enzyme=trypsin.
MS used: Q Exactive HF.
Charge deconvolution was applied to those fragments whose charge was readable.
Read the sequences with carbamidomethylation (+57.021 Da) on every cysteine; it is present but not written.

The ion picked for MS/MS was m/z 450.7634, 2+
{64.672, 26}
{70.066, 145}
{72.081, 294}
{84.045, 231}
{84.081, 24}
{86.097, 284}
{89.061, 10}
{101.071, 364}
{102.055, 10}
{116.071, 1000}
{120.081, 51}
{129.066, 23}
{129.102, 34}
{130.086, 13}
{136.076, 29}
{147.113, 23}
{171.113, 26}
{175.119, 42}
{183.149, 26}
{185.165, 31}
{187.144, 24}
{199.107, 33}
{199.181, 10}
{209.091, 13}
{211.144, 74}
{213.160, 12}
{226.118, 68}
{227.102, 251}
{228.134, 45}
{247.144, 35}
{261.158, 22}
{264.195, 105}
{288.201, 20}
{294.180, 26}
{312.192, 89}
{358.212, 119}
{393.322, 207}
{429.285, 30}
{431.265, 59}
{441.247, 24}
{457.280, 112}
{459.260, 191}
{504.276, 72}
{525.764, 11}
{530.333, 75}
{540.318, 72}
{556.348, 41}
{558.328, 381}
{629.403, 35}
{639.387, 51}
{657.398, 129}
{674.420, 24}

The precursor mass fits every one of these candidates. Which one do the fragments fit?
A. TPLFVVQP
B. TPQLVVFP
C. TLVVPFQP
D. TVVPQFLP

Option A, TPLFVVQP. Matched b and y ion counts: 6 for A, 2 for B, 2 for C and 2 for D.

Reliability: 99%
Ions assigned: 70.066 -> immonium P; 72.081 -> immonium V; 84.045 -> immonium Q-NH3; 86.097 -> immonium L/I; 101.071 -> immonium Q; 116.071 -> y1+; 120.081 -> immonium F; 171.113 -> a2+; 183.149 -> internal-PL-CO; 199.107 -> b2+; 211.144 -> internal-PL; 226.118 -> y2-H2O+; 227.102 -> y2-NH3+; 228.134 -> internal-VQ; 247.144 -> internal-FV; 261.158 -> internal-LF; 294.180 -> b3-H2O+; 312.192 -> b3+; 358.212 -> internal-PLF; 431.265 -> a4+; 441.247 -> b4-H2O+; 457.280 -> internal-PLFV; 459.260 -> b4+; 530.333 -> a5+; 540.318 -> b5-H2O+; 556.348 -> internal-PLFVV; 558.328 -> b5+; 629.403 -> a6+; 639.387 -> b6-H2O+; 657.398 -> b6+